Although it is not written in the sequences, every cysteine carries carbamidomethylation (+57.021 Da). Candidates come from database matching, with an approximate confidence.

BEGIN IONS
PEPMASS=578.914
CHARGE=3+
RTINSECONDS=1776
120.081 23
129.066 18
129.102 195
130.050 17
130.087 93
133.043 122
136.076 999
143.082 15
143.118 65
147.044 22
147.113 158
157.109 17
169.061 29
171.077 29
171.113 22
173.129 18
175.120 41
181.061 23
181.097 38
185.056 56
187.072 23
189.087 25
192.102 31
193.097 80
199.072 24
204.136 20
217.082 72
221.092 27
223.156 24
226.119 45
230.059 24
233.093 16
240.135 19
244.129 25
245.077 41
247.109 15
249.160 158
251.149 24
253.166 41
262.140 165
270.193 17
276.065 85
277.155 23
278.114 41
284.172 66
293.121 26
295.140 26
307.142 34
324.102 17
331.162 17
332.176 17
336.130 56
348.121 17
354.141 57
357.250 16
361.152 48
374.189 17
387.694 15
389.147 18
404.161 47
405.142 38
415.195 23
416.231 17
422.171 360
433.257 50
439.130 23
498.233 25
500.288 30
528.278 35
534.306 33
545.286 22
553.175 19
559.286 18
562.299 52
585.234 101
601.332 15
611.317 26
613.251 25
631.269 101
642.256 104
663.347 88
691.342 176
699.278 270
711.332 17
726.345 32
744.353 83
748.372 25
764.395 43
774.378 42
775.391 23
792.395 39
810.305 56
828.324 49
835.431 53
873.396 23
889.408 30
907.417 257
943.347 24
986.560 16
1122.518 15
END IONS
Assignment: YLREETDEGGYCDK
Chance of being right: 0.99
Other possibilities: none
Modifications: only the fixed ones; Bond coverage: 12 of 13; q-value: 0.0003; From protein: Surface antigen BspA, putative (TDE_2258, Q73KG0); Taxon: Treponema denticola; Measured neutral mass: 1733.720 Da
Peaks accounted for:
- 136.076: imm Y
- 422.171: y3
- 699.278: y6
- 907.417: b7
- 129.102: y1-H2O
- 691.342: b5
- 262.140: y2
- 147.113: y1
- 249.160: a2
- 133.043: imm C(cam)
- 642.256: y5
- 585.234: y4
- 130.087: y1-NH3
- 663.347: a5
- 276.065: int CD
- 193.097: int GY-CO
- 217.082: int TD
- 810.305: y7-H2O
- 562.299: b4
- 433.257: b3
- 828.324: y7
- 404.161: y3-H2O
- 764.395: a6
- 774.378: b6-H2O
- 278.114: int GGY
- 245.077: int DE
- 792.395: b6
- 405.142: y3-NH3
- 528.278: int LREE
- 534.306: a4
- 889.408: b7-H2O
- 169.061: int EG-H2O
- 221.092: int GY
- 293.121: y4 2+
- 189.087: int TD-CO
- 244.129: y2-H2O
- 199.072: int TD-H2O
- 943.347: y8
- 187.072: int EG
- 415.195: int REE
- 439.130: int YCD
- 277.155: b2
- 324.102: int YC
- 270.193: int LR
- 416.231: b3-NH3
- 387.694: b6-H2O 2+

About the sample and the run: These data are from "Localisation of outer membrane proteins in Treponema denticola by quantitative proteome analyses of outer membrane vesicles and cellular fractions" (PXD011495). Source species: Treponema denticola ATCC 35405. The proteins had been digested by trypsin. Fragmentation: HCD; instrument: Q Exactive.